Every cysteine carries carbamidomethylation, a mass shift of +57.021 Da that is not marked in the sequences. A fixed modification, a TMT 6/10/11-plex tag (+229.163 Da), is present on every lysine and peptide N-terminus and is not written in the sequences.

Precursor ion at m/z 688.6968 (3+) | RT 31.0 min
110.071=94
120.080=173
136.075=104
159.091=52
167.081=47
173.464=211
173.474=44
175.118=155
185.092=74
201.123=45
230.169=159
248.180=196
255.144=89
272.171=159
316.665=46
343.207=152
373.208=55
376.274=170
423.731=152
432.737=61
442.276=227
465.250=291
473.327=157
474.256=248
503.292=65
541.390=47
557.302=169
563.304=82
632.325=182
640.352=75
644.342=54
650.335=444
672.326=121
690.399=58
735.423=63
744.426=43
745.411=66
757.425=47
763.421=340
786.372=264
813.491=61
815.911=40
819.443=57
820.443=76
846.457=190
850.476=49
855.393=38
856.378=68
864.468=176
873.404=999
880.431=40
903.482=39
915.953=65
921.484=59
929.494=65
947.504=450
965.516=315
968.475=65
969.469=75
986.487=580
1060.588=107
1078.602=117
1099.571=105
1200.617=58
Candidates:
- TMTSLTTLLSNDDVAPR (99%)
Modifications: only the fixed ones
Monoisotopic mass: 2063.0772 Da
Bond coverage: 14 of 16
Measured neutral mass: 2063.069 Da
Labelled peaks: 873.404 y8, 986.487 y9, 947.504 b7-H2O, 650.335 b4, 763.421 b5, 965.516 b7, 786.372 y7, 442.276 y4, 846.457 b6-H2O, 632.325 b4-H2O, 864.468 b6, 557.302 y5, 230.169 intact tag, 272.171 y2, 175.118 y1, 343.207 y3, 672.326 y6, 1078.602 b8, 1060.588 b8-H2O, 1099.571 y10, 255.144 y2-NH3, 563.304 b3, 969.469 y9-NH3, 856.378 y8-NH3, 745.411 b5-H2O, 968.475 y9-H2O, 735.423 a5, 1200.617 y11, 201.123 internal SL, 855.393 y8-H2O

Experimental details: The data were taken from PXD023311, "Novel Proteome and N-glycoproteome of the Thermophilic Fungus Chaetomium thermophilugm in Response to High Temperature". Sample origin: Thermochaetoides thermophila. Experimental condition: strain: CGMCC 3.17990; material: mycelium; medium: CCM medium; time: 3 days growth; temperature: 30, 50 and 55 °C mixed in one TMT set; fraction: 9. Digestion enzyme: trypsin. Acquired on Q Exactive Plus with HCD.